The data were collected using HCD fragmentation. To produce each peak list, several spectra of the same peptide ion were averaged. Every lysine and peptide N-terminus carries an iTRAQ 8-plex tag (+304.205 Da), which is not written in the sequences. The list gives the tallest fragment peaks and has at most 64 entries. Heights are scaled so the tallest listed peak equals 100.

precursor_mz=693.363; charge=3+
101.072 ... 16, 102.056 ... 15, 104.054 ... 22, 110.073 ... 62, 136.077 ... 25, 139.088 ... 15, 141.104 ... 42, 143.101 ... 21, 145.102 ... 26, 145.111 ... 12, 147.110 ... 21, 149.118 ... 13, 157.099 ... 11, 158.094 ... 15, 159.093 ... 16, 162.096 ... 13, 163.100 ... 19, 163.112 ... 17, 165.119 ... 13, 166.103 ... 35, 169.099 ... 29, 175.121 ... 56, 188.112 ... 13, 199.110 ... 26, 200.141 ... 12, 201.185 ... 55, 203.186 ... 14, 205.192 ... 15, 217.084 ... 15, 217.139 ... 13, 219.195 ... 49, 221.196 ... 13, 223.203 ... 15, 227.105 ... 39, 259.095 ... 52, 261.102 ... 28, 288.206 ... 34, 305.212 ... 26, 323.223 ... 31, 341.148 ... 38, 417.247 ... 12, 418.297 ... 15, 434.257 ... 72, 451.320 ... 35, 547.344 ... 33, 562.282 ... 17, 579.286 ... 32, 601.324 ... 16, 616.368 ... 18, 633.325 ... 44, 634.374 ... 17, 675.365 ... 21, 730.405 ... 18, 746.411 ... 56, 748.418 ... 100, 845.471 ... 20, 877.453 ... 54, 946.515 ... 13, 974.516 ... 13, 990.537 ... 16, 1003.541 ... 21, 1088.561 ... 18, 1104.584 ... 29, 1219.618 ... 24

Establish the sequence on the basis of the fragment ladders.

Precursor neutral mass is 2077.067 Da (m/z 693.363, charge state 3+).

The y ions, taken from the C-terminus, build up from water plus a proton (19.018):
y1 175.121: +156.103 = R
y2 288.206: +113.085 = L/I
y3 417.247: +129.041 = E
y5 633.325: +216.078 = a gap that may be C + L/I, or D + T, or E + S (this step gives no order)
y6 746.411: +113.086 = L/I
y7 877.453: +131.042 = M
y8 990.537: +113.084 = L/I
y9 1104.584: +114.047 = N
Going from the last y ion to the whole peptide (MH+): 973.49 = a gap, left open

b series from the N-terminal end, starting value H+ (1.007):
b1 434.257: +433.250 = E with the terminal +304.21
b2 547.344: +113.087 = L/I
b3 634.374: +87.030 = S
b4 748.418: +114.044 = N
b5 845.471: +97.053 = P
b6 974.516: +129.045 = E
b7 1088.561: +114.045 = N

Reading, N- to C-terminus: ELSNPENLML(216.078 Da)ELR (unresolved stretches are given as masses). I and L are not distinguished.

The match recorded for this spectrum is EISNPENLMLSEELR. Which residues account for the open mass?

216.078 = SE (calculated 216.075)
The whole peptide comes to 2077.067 Da, against 2077.067 measured.

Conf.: 99%
Peak identities:
748.418 b4
434.257 b1
175.121 y1
746.411 y6
877.453 y7
633.325 y5
341.148 int(NPE)
288.206 y2
547.344 b2
1104.584 y9
305.212 cleaved tag
104.054 Imm-M
845.471 b5
1088.561 b7
730.405 b4-H2O
616.368 b3-H2O
634.374 b3
990.537 y8
102.056 Imm-E
158.094 y1-NH3
974.516 b6
946.515 a6
417.247 y3